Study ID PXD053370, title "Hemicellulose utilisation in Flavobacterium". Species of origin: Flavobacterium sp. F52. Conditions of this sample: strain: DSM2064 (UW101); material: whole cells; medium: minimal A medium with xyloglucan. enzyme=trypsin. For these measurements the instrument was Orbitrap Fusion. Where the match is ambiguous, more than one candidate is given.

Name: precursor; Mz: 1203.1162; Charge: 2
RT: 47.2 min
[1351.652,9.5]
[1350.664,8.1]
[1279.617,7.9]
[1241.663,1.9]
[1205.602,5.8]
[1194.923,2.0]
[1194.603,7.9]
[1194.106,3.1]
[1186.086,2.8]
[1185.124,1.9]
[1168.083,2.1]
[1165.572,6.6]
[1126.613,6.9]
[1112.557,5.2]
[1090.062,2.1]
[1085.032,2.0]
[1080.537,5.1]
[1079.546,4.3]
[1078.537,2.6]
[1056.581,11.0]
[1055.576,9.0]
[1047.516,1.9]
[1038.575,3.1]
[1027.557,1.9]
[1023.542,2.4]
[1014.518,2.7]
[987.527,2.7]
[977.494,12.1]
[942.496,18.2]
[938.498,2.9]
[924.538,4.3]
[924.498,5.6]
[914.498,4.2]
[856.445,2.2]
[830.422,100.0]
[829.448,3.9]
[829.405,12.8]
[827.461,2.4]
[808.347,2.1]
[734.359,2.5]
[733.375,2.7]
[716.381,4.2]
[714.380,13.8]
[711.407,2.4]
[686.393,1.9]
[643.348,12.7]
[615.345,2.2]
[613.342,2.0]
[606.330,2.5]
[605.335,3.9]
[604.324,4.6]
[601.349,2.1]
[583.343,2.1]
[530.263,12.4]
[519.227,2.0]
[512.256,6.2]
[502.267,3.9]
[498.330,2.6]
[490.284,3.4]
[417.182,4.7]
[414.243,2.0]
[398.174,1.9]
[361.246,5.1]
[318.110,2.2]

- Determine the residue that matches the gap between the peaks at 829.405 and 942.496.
  With a residue mass of 113.084, leucine or isoleucine (L/I) matches the gap of 113.091.

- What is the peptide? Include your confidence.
  EVMGILADLLANSTFPENELTK
ID confidence: 99%

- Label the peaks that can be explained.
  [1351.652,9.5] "?"
[1350.664,8.1] "y12"
[1279.617,7.9] "y11"
[1241.663,1.9] "?"
[1205.602,5.8] "?"
[1194.923,2.0] "?"
[1194.603,7.9] "prec-NH3 2+"
[1194.106,3.1] "prec-H2O 2+"
[1186.086,2.8] "?"
[1185.124,1.9] "?"
[1168.083,2.1] "?"
[1165.572,6.6] "y10"
[1126.613,6.9] "b11"
[1112.557,5.2] "?"
[1090.062,2.1] "?"
[1085.032,2.0] "?"
[1080.537,5.1] "y20-NH3 2+"
[1079.546,4.3] "?"
[1078.537,2.6] "y9"
[1056.581,11.0] "b10 M+1"
[1055.576,9.0] "b10"
[1047.516,1.9] "?"
[1038.575,3.1] "?"
[1027.557,1.9] "?"
[1023.542,2.4] "y19 2+"
[1014.518,2.7] "y19-H2O 2+"
[987.527,2.7] "?"
[977.494,12.1] "y8"
[942.496,18.2] "b9"
[938.498,2.9] "y17 2+"
[924.538,4.3] "?"
[924.498,5.6] "b9-H2O"
[914.498,4.2] "a9"
[856.445,2.2] "?"
[830.422,100.0] "y7"
[829.448,3.9] "?"
[829.405,12.8] "b8"
[827.461,2.4] "?"
[808.347,2.1] "?"
[734.359,2.5] "?"
[733.375,2.7] "y6"
[716.381,4.2] "?"
[714.380,13.8] "b7"
[711.407,2.4] "?"
[686.393,1.9] "a7"
[643.348,12.7] "b6"
[615.345,2.2] "?"
[613.342,2.0] "?"
[606.330,2.5] "?"
[605.335,3.9] "?"
[604.324,4.6] "y5"
[601.349,2.1] "?"
[583.343,2.1] "?"
[530.263,12.4] "b5"
[519.227,2.0] "?"
[512.256,6.2] "b5-H2O"
[502.267,3.9] "a5"
[498.330,2.6] "?"
[490.284,3.4] "y4"
[417.182,4.7] "b4"
[414.243,2.0] "?"
[398.174,1.9] "?"
[361.246,5.1] "y3"
[318.110,2.2] "?"

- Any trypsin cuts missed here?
  No, none.

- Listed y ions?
  y3, y4, y5, y6, y7, y8, y9, y10, y11, y12, y17 and y19.

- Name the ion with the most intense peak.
  m/z: 830.422 | Ion: y7 | Description: the last 7 residues (PENELTK), charge 1+

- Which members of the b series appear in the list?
  b4, b5, b6, b7, b8, b9, b10 and b11.